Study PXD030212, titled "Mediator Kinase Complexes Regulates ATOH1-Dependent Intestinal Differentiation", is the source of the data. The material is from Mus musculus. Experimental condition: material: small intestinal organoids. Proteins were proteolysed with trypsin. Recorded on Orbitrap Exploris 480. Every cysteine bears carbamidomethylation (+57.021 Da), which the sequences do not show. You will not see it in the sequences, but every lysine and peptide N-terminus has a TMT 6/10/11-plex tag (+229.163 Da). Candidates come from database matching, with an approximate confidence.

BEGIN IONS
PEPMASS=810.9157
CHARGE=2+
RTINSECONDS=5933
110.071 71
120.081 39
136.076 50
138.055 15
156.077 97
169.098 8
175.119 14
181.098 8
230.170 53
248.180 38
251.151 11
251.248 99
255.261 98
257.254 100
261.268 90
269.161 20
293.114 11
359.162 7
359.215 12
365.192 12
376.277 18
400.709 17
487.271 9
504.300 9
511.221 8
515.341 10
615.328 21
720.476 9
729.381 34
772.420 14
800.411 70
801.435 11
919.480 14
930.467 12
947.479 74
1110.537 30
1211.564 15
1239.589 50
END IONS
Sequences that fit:
1) EQQNAFYEILH (99%)
PTMs: only the fixed ones; Precursor mass error: +1.3 ppm; Intensity explained: 54%; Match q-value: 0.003; Neutral mass: 1619.817 Da; Specificity: one end was not made by the enzyme; Order not fixed by the main ion series: none
Identified fragments:
  156.077 y1 +H
  269.161 y2 +L
  359.215 b1 +E
  487.271 b2 +Q
  615.328 b3 +Q
  729.381 b4 +N
  800.411 b5 +A
  947.479 b6 +F
  1110.537 b7 +Y
  1239.589 b8 +E
  251.151 y2-H2O
  772.420 a5
  919.480 a6
  293.114 internal YE
  511.221 internal AFYE
  110.071 imm(H)
  120.081 imm(F)
  136.076 imm(Y)
  230.170 whole tag